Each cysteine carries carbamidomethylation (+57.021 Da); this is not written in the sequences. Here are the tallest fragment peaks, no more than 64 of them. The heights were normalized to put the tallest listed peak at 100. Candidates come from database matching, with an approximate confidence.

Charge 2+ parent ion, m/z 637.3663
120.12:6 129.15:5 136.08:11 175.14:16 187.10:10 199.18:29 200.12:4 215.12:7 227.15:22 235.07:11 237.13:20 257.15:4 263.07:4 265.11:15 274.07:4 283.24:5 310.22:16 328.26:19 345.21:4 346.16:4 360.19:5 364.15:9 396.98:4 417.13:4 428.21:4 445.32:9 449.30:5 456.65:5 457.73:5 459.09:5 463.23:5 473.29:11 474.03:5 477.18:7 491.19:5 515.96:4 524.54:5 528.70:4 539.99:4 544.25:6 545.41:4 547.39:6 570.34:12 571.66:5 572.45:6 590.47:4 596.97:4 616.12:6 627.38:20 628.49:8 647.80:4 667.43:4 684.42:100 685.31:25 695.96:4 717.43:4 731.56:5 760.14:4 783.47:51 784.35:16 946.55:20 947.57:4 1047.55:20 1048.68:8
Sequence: LLTYVGGPQAVR
Certainty: 0.99
Calculated mass: 1272.7190 Da | Precursor mass error: -0.8 ppm | Backbone bonds with an ion: 9 of 11 | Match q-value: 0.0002 | Source protein: beta-lactamase (N4G62_17105, A0ABU5LUZ7) | Order not fixed by the main ion series: P8-Q9
Fragment ions: 684.42 is y7, 783.47 is y8, 199.18 is a2, 685.31 is y7+i, 227.15 is b2, 627.38 is y6, 946.55 is y9, 1047.55 is y10, 328.26 is b3, 310.22 is b3-H2O, 784.35 is y8+i, 175.14 is y1, 570.34 is y5, 473.29 is y4 or b4-H2O, 136.08 is immonium Y, 1048.68 is y10+i, 572.45 is b5-H2O, 463.23 is a4, 491.19 is b4, 667.43 is y7-NH3, 257.15 is y2-NH3, 590.47 is b5, 345.21 is y3, 274.07 is y2, 947.57 is y9+i

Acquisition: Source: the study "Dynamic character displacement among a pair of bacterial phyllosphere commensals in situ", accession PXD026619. Organisms in this study: Rhizobium sp. Leaf68 and Sphingomonas sp. Leaf257. Proteins were proteolysed with trypsin. Setup: Orbitrap Fusion, HCD. The fragment scans are low resolution (about ±0.5 m/z).